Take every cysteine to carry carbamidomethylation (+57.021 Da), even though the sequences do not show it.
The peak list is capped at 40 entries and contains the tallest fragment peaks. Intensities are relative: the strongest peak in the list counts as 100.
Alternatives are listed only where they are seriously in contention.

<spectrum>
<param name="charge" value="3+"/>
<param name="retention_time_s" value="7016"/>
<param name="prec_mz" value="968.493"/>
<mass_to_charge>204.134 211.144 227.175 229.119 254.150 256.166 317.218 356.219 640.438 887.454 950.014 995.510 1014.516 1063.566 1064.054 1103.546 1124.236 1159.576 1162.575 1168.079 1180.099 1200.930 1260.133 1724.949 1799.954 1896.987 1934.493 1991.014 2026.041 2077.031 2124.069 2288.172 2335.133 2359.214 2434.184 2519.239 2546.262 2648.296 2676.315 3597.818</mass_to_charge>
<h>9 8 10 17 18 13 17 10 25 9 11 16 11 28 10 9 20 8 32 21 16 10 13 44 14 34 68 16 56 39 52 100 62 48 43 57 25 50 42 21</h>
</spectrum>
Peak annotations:
y2	204.134
y3	317.218
y6	640.438
y15	1724.949
y17	1896.987
y18	2026.041
y20	2288.172
y21	2359.214
y21++	1180.099
y22	2519.239
y22++	1260.133
y23	2648.296
b3	256.166
int. PL	211.144
int. LL	227.175
int. VE	229.119
Candidate: GVVECAYVEGDGQYARFFSQPLLLGK
Posterior probability: 90%
Other possibilities: none
Modifications: only the fixed ones | Calculated monoisotopic mass: 2902.4324 Da | Explained intensity: 46% | Cleavages seen: 10 of 25 | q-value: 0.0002 | Stretches of unproven order: G1-V3, Y7-V8, G10-D11, G12-Q20, P21-L23, G25-K26

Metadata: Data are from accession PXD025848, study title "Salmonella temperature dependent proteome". Origin (species): Salmonella enterica subsp. enterica serovar Typhimurium str. 14028S. Conditions of this sample: strain: 14028s (NCTC 12023); genotype: wild type; material: whole cell lysate; treatment: growth temperature 20 °C; medium: LB medium. Protein digestion was performed with trypsin. Which instrument? Q Exactive.